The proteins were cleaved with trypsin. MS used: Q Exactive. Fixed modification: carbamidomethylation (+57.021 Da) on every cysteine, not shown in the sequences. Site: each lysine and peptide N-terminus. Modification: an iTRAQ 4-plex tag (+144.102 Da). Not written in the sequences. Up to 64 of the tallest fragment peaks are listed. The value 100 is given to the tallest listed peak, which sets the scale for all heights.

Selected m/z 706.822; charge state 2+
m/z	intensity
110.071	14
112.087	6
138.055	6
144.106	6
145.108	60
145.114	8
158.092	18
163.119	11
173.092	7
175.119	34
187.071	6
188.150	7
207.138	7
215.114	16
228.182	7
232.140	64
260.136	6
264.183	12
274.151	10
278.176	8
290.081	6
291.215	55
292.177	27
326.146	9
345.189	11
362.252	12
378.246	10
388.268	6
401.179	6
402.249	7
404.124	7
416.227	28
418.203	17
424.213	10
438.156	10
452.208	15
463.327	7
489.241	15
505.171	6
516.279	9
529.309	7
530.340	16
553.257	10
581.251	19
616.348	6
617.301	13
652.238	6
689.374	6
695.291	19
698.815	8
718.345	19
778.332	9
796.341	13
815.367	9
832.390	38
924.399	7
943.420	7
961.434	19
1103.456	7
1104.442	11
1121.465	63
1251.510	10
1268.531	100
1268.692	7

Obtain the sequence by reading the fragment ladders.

The precursor sits at m/z 706.822 with charge 2+, so the neutral mass is 1411.629 Da.

Beginning at water plus a proton (19.018), read the y ions from the C-terminus:
y1 175.119: +156.101 = R
y2 232.140: +57.021 = G
y? 418.203: +186.063 = a gap (could be W, or A + D, or E + G, in either order)
y? 489.241: +71.038 = A
y? 617.301: +128.060 = Q
y? 718.345: +101.044 = T
y? 832.390: +114.045 = N
y? 961.434: +129.044 = E
y? 1121.465: +160.031 = C(+57.02)
Last y ion to whole peptide (MH+): 291.17 = F with the terminal +144.10

b ions in order from the N-terminus, measured from a proton (1.007):
b1 292.177: +291.170 = F with the terminal +144.10
b2 452.208: +160.031 = C(+57.02)
b3 581.251: +129.043 = E
b4 695.291: +114.040 = N
b5 796.341: +101.050 = T
b6 924.399: +128.058 = Q

Reading, N- to C-terminus: FCENTQA<186.063>GR (unresolved stretches are given as masses).

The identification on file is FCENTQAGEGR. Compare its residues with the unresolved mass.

- GE: calculated 186.064, observed 186.063
Total: 1411.627 Da calculated, 1411.629 Da from the precursor.

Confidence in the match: 99%
Peak labels: 112.087 = imm(R-NH3), 145.108 = cleaved tag, 158.092 = y1-NH3+, 175.119 = y1+, 187.071 = GE internal, 215.114 = y2-NH3+, 232.140 = y2+, 264.183 = a1+, 290.081 = CE internal, 292.177 = b1+, 401.179 = y4-NH3+, 404.124 = CEN internal, 418.203 = y4+, 424.213 = a2+, 452.208 = b2+, 489.241 = y5+, 505.171 = CENT internal, 553.257 = a3+, 581.251 = b3+, 617.301 = y6+, 695.291 = b4+, 718.345 = y7+, 778.332 = b5-H2O+, 796.341 = b5+, 815.367 = y8-NH3+, 832.390 = y8+, 924.399 = b6+, 943.420 = y9-H2O+, 961.434 = y9+, 1103.456 = y10-H2O+, 1104.442 = y10-NH3+, 1121.465 = y10+